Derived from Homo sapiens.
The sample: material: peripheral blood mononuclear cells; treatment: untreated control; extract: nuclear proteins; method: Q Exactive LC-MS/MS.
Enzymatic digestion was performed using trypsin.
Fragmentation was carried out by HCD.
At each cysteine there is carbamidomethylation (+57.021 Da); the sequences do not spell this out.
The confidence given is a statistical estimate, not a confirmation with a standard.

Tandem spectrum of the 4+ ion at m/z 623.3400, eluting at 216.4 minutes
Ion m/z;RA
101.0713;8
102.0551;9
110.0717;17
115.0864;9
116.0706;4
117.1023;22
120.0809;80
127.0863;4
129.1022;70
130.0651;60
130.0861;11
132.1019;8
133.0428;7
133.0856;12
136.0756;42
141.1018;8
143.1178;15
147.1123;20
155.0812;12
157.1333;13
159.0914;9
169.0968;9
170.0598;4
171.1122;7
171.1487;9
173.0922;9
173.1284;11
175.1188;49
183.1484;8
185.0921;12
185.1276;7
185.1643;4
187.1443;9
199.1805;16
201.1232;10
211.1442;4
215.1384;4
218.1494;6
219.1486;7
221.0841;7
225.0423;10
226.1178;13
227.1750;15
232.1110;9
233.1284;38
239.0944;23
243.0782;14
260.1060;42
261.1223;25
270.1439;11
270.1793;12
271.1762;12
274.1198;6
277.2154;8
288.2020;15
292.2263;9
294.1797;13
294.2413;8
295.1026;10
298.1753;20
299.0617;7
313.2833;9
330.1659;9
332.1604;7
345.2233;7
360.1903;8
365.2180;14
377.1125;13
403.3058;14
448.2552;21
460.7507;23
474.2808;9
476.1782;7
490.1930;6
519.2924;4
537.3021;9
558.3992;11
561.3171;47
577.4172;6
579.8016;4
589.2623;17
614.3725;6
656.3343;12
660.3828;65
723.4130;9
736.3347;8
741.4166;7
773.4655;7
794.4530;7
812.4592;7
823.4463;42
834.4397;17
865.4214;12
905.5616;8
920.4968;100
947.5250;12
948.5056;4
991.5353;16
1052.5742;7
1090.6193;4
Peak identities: 175.12 -> y1 +R, 288.20 -> y2 +I, 474.28 -> y3 +W, 561.32 -> y4 +S, 660.38 -> y5 +V, 823.45 -> y6 +Y, 920.50 -> y7 +P, 460.75 -> y7++, 991.54 -> y8 +A, 1090.62 -> y9 +V, 260.11 -> b2 +VC, 476.18 -> b4 +TD, 589.26 -> b5 +I, 736.33 -> b6 +F, 834.44 -> b16++, 271.18 -> y2-NH3, 656.33 -> b12-H2O++, 232.11 -> a2, 141.10 -> int(AP-CO), 143.12 -> int(VA-CO), 155.08 -> int(AT-H2O), 169.10 -> int(AP), 171.11 -> int(VA), 173.09 -> int(AT), 233.13 -> int(PY-CO), 261.12 -> int(PY), 274.12 -> int(SW), 294.18 -> int(PPV), 330.17 -> int(TDI), 332.16 -> int(APY), 360.19 -> int(PYV), 365.22 -> int(PPVA), 377.11 -> int(CTD), 490.19 -> int(CTDI), 537.30 -> int(PPVATA), 120.08 -> immonium F, 133.04 -> immonium C(cam), 136.08 -> immonium Y, 159.09 -> immonium W
Assignment: VCTDIFKPPVATAVAPYVSWIR (probable)
PTMs: only the fixed ones; Formula: C117H180N28O30S; Error: +6.7 ppm; Taxon: Homo sapiens; Order not shown by the fragments: V1-C2, T3-D4, K7-A13